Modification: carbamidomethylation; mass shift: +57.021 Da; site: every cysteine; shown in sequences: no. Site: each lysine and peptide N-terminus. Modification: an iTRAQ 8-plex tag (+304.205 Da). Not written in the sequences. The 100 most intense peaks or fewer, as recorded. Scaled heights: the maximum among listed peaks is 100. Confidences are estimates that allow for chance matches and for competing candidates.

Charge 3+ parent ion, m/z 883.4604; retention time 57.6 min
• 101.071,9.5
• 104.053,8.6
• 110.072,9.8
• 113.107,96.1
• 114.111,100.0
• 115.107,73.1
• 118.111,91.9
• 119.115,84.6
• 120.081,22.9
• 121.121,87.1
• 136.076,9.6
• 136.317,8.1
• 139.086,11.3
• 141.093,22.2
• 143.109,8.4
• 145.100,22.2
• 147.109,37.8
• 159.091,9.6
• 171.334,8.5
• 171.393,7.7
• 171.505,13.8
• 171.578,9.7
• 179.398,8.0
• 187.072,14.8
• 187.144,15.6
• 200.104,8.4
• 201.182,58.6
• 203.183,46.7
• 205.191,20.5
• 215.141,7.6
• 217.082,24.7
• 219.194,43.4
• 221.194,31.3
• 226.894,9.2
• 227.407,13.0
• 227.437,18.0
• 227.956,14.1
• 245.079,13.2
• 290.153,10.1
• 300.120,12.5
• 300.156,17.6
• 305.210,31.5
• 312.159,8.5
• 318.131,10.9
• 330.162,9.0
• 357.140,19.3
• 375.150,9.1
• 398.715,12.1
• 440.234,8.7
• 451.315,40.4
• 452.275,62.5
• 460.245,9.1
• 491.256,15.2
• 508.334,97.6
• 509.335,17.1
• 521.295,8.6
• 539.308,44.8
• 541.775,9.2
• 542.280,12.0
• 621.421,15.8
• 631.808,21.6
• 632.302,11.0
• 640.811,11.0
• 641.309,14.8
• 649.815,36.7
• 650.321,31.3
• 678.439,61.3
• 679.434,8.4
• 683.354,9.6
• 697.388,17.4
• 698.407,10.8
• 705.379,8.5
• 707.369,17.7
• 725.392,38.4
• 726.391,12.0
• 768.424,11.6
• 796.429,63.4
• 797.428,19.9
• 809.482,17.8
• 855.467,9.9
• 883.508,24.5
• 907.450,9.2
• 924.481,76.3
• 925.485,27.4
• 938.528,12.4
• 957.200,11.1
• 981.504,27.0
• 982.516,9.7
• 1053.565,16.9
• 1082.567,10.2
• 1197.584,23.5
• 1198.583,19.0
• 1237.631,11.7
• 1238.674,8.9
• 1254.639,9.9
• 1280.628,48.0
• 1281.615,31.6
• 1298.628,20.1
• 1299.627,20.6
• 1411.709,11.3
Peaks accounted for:
ion	m/z
y1	451.315
y2	508.334
y3	621.421
y4	678.439
y5	809.482
y6	938.528
y7	1053.565
b1	452.275
b2	539.308
b3	725.392
b4	796.429
b5	924.481
b6	981.504
b7	1082.567
b8	1197.584
b9	1298.628
b10	1411.709
b2-H2O	521.295
b3-H2O	707.369
b5-NH3	907.450
b9-H2O	1280.628
b9-NH3	1281.615
a3	697.388
int(AD)	187.072
int(AQ)	200.104
int(TD)	217.082
int(LAD)	300.156
int(DTI)	330.162
int(GTDT)	375.150
Q immonium	101.071
M immonium	104.053
W immonium	159.091
tag ion	305.210
reporter ion	113.107
reporter ion	114.111
reporter ion	115.107
reporter ion	118.111
reporter ion	119.115
reporter ion	121.121
y2 iso1	509.335
b3 iso1	726.391
b4 iso1	797.428
b5 iso1	925.485
b6 iso1	982.516
b8 iso1	1198.583
b9 iso1	1299.627
ID: FSWAQGTDTILADEMGLGK (prob. 0.99)
Mods: only the fixed ones; Calculated mass: 2647.3777 Da; Bonds covered: 17 of 18; Measured neutral mass: 2647.359 Da; Order not fixed by the main ion series: L11-A12

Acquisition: Sample species: Capra hircus. Conditions of this sample: strain: Anhui white goat; material: ovary; itraq mix: prepubertal and pubertal ovaries. The proteins had been digested by trypsin. Acquisition instrument: Q Exactive HF.